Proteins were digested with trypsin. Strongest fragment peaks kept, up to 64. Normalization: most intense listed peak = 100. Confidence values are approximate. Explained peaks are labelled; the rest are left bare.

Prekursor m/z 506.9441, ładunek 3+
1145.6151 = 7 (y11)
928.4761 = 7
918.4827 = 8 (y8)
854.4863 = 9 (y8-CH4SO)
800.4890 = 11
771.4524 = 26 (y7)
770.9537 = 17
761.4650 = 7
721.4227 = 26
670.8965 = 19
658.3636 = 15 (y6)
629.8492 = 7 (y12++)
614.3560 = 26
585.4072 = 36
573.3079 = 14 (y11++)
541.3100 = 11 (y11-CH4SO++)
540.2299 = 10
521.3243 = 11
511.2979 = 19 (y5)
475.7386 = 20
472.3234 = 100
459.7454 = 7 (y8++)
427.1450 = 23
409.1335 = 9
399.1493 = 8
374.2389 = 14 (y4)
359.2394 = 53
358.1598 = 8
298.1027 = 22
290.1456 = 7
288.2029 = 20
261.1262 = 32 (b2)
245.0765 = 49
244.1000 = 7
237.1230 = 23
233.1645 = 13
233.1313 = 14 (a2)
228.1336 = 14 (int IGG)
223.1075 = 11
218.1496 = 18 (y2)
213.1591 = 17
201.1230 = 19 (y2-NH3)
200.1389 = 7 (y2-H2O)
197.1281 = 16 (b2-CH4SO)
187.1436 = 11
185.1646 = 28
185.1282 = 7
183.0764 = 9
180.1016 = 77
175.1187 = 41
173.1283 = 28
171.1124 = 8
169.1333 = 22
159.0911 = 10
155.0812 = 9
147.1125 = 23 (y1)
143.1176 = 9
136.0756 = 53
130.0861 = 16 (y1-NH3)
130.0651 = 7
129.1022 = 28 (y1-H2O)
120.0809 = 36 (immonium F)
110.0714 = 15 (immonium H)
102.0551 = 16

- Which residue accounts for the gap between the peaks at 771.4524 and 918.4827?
  Observed 147.0303, residue mass 147.0354, matched to methionine (M) with oxidation.

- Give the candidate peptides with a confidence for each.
  LM(ox)IGGLM(ox)LFHGVAK (near certain)

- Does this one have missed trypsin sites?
  None present.